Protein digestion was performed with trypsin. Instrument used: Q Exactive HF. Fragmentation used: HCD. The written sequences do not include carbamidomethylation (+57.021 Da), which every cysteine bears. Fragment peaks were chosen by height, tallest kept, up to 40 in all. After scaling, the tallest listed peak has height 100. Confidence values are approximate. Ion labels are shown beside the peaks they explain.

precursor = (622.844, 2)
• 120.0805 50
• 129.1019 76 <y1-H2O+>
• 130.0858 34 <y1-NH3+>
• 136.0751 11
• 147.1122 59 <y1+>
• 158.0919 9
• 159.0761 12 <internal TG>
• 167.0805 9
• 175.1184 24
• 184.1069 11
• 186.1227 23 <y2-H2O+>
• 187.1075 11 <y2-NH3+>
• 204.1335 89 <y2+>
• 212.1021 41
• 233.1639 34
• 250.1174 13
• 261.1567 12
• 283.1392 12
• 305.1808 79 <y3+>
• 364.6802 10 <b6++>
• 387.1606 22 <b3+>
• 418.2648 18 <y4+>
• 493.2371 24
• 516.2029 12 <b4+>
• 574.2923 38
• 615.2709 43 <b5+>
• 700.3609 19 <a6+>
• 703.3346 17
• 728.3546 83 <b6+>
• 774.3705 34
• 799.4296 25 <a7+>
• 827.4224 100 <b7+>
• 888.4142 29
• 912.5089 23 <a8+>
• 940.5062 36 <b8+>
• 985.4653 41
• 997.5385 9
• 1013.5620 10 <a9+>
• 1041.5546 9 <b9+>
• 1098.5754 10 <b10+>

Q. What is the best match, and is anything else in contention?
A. {"RDDEVIVITGK": "very strong"}

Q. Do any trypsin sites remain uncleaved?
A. Missed cleavages: 1; C-terminal to R1.